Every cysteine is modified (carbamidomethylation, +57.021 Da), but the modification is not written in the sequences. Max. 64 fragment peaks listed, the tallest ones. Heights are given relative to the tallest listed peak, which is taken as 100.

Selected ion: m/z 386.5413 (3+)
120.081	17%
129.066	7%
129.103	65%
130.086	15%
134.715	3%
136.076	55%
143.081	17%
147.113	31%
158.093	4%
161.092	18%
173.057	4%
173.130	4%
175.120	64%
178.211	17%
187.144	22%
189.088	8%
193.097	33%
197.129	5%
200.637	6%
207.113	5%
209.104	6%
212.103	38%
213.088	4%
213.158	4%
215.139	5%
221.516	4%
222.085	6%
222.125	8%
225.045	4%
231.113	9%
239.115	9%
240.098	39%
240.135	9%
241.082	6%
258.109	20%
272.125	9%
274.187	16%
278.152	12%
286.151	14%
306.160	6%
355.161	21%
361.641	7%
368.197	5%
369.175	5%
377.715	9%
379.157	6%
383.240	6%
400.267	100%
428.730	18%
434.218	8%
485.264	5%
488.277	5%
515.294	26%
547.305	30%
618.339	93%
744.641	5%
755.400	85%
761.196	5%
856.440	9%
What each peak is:
* 175.12 = y1 +R
* 306.16 = y2 +M
* 434.22 = y3 +Q
* 547.31 = y4 +I
* 618.34 = y5 +A
* 755.40 = y6 +H
* 856.44 = y7 +T
* 428.73 = y7^2
* 485.26 = y8^2 +L
* 189.09 = b2 +ST
* 158.09 = y1-NH3
* 161.09 = a2
Plausible peptides:
  STLTHAIQMR - 0.99
Calculated monoisotopic mass: 1156.6023 Da | Taxon: Trichoplusia ni

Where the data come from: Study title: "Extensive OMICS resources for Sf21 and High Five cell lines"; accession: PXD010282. Organisms in this study: Spodoptera frugiperda and Trichoplusia ni. Peptides were produced with trypsin as the protease. Fragment peaks have been charge-reduced to 1+ wherever their charge could be determined.